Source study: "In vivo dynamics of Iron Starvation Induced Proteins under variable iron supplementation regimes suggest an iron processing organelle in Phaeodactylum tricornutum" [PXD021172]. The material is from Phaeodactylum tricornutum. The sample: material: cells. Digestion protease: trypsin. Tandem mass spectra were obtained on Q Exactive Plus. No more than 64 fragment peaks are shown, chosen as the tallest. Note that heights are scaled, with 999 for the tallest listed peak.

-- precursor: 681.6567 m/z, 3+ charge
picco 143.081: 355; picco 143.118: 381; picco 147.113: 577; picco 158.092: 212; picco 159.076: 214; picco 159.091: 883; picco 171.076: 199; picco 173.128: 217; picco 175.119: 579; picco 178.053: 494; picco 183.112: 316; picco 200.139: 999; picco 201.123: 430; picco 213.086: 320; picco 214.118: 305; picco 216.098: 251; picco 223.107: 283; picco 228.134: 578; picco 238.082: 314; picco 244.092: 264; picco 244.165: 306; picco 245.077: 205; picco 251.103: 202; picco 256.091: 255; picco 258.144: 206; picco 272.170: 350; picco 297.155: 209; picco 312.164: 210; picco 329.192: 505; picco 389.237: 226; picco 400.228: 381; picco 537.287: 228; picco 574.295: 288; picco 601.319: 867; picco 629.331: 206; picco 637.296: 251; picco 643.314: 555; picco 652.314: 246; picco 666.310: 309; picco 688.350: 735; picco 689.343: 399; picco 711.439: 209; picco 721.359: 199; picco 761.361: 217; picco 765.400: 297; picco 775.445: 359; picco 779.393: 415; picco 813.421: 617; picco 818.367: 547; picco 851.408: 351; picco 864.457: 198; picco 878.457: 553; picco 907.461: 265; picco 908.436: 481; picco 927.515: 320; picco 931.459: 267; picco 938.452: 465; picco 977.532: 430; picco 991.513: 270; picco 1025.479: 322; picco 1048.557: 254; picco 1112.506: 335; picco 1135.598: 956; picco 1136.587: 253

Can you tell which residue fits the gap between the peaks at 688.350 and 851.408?
Here the gap is 163.058, a match for tyrosine (Y) with its residue mass of 163.063.

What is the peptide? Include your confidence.
MKASGVDELSSSYSPDLEK
Reliability: confident, 99%

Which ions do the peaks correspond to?
y1 (147.11) | internal ASG (216.10) | y2-18 (258.14) | y3 (389.24) | b6 (574.30) | y5 (601.32) | y6 (688.35) | b15-18^2 (761.36) | b8 (818.37) | y7 (851.41) | b9 (931.46) | y8 (938.45) | y9 (1025.48) | y10 (1112.51)